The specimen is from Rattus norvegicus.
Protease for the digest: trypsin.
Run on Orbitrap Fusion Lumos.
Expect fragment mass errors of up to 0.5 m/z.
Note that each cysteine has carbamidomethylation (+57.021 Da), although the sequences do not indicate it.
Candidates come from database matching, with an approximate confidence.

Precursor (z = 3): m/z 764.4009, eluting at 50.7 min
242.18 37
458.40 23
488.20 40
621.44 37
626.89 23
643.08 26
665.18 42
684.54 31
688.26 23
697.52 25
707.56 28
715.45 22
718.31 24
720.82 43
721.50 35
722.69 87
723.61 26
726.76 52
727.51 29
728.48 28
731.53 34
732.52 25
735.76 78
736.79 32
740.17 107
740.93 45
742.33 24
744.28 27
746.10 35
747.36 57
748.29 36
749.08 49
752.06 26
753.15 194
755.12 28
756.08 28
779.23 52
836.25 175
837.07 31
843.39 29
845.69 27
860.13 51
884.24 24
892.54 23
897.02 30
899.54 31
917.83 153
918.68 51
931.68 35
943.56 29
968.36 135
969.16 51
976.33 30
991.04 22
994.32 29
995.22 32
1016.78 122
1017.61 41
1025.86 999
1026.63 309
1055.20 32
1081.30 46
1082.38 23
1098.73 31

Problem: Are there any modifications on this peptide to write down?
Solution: None.

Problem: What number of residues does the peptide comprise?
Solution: It has 21 residues.

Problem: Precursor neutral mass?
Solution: In daltons, 2290.181, from (m/z − 1.00728) × 3.

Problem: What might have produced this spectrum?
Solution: LQDTYNLDTNTISKGNLPGVK [firm, 99%]

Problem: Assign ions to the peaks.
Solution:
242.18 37 b2
458.40 23 b4
488.20 40 ?
621.44 37 b5
626.89 23 ?
643.08 26 ?
665.18 42 y13++
684.54 31 y7
688.26 23 ?
697.52 25 ?
707.56 28 ?
715.45 22 ?
718.31 24 ?
720.82 43 ?
721.50 35 ?
722.69 87 y14++
723.61 26 ?
726.76 52 ?
727.51 29 ?
728.48 28 ?
731.53 34 ?
732.52 25 ?
735.76 78 ?
736.79 32 ?
740.17 107 b13++
740.93 45 ?
742.33 24 ?
744.28 27 ?
746.10 35 ?
747.36 57 ?
748.29 36 ?
749.08 49 ?
752.06 26 ?
753.15 194 ?
755.12 28 ?
756.08 28 ?
779.23 52 y15++
836.25 175 y16++
837.07 31 ?
843.39 29 ?
845.69 27 ?
860.13 51 ?
884.24 24 ?
892.54 23 ?
897.02 30 ?
899.54 31 y9
917.83 153 y17++
918.68 51 ?
931.68 35 ?
943.56 29 ?
968.36 135 y18++
969.16 51 ?
976.33 30 ?
991.04 22 ?
994.32 29 ?
995.22 32 b18++
1016.78 122 y19-H2O++
1017.61 41 ?
1025.86 999 y19++
1026.63 309 ?
1055.20 32 ?
1081.30 46 ?
1082.38 23 ?
1098.73 31 ?

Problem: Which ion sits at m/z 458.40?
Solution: The peak at m/z 458.40 belongs to b4, i.e. the first 4 residues (LQDT), charge 1+.

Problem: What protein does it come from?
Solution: Prolyl 4-hydroxylase subunit alpha-1 (P4ha1, P54001), residues 137 to 157.

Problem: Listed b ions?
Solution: b2, b4, b5, b13 and b18.